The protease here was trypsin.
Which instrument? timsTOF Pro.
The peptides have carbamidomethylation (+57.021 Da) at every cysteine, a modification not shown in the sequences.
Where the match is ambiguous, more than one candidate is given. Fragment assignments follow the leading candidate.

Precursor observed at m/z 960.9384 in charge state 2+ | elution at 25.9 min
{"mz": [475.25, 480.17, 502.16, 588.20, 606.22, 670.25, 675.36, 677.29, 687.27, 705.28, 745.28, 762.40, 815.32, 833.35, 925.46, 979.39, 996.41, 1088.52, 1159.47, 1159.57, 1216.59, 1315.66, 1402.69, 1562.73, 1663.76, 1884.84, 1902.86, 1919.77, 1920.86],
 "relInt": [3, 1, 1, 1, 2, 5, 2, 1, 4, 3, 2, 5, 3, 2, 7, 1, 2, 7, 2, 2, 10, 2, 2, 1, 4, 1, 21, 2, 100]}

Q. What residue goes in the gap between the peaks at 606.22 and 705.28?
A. Peak-to-peak difference 99.06; matches valine (V), residue mass 99.07.

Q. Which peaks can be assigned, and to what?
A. y4 (475.25), b4-NH3 (502.16), b5-H2O (588.20), b5 (606.22), y6 (675.36), a6 (677.29), b6-H2O (687.27), b6 (705.28), b7-NH3 (745.28), y7 (762.40), b8-H2O (815.32), b8 (833.35), y8 (925.46), b9-NH3 (979.39), b9 (996.41), y9 (1088.52), b10 (1159.47), y10 (1159.57), y11 (1216.59), y12 (1315.66), y13 (1402.69), y14 (1562.73), y15 (1663.76), precursor (1920.86)

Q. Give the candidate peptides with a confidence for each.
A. QETCSVGAYYSTVDVNK
Match confidence: high

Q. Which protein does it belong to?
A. ferroxidase (GSONMT00051190001, A0A060Y0R7, Oncorhynchus mykiss), residues 44 to 60; it is shared, with other genes numbering 1.